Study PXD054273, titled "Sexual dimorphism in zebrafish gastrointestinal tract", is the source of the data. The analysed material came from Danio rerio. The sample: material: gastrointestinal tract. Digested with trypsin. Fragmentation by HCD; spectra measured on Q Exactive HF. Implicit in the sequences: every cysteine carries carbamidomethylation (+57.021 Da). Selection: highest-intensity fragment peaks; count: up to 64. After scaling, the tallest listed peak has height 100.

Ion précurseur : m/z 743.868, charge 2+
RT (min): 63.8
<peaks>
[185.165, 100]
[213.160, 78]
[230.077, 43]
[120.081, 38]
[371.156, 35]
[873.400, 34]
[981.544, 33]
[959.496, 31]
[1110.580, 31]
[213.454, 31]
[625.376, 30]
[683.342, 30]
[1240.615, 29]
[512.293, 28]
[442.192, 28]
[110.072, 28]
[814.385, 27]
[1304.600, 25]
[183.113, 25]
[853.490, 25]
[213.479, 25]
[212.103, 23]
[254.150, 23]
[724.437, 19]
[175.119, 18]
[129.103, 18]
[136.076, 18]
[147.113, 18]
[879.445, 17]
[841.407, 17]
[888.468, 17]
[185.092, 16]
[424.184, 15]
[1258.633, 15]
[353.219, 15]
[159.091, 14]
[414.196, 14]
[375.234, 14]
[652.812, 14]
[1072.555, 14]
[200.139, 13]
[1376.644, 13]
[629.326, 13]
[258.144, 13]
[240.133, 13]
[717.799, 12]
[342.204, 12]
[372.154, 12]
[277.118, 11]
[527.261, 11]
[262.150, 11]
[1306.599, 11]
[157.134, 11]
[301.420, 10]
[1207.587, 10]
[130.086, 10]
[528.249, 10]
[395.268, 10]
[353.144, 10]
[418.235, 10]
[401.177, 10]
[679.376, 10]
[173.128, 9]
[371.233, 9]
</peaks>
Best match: DNFEQEVIHLSR, probability 99%
Modifications: none | Matched intensity: 23% | Backbone bonds with an ion: 9 of 11 | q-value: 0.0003 | Measured neutral mass: 1485.721 Da
Assignments: 175.12 [y1] | 262.15 [y2] | 375.23 [y3] | 512.29 [y4] | 625.38 [y5] | 853.49 [y7] | 981.54 [y8] | 1110.58 [y9] | 629.33 [y10++] | 230.08 [b2] | 110.07 [imm H] | 120.08 [imm F]